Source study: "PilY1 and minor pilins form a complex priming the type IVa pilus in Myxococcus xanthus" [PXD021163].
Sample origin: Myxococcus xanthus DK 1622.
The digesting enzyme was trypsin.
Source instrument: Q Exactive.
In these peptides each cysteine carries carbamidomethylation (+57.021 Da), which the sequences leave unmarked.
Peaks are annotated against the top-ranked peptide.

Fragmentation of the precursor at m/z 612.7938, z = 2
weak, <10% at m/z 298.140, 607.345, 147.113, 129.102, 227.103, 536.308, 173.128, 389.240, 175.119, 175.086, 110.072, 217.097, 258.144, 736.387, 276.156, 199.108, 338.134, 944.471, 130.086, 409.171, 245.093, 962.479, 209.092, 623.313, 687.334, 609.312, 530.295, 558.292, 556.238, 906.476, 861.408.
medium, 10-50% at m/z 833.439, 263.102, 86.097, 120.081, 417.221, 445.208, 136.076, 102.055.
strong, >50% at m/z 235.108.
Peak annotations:
147.113: y(1)
276.156: y(2)
389.240: y(3)
536.308: y(4)
607.345: y(5)
736.387: y(6)
833.439: y(7)
417.221: y(7)++
962.479: y(8)
263.102: b(2)
129.102: y(1)-H2O
130.086: y(1)-NH3
258.144: y(2)-H2O
944.471: y(8)-H2O
245.093: b(2)-H2O
235.108: a(2)
199.108: internal-EP-CO
209.092: internal-EP-H2O
227.103: internal-EP
298.140: internal-PEA
445.208: internal-PEAF
558.292: internal-PEAFI
687.334: internal-PEAFIE
86.097: immonium L/I
102.055: immonium E
120.081: immonium F
Rank 1: DFEPEAFIEK
Probability correct: 99%
Modified residues: none | Elemental formula: C57H81N11O19 | Calculated monoisotopic mass: 1223.5710 Da | Mass error: +1.7 ppm | Intensity explained: 84% | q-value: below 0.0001 | Protein match: 3-oxoacyl-[acyl-carrier-protein] synthase 2 (fabF, Q1D343) | Residues: 56-65 | Measured neutral mass: 1223.573 Da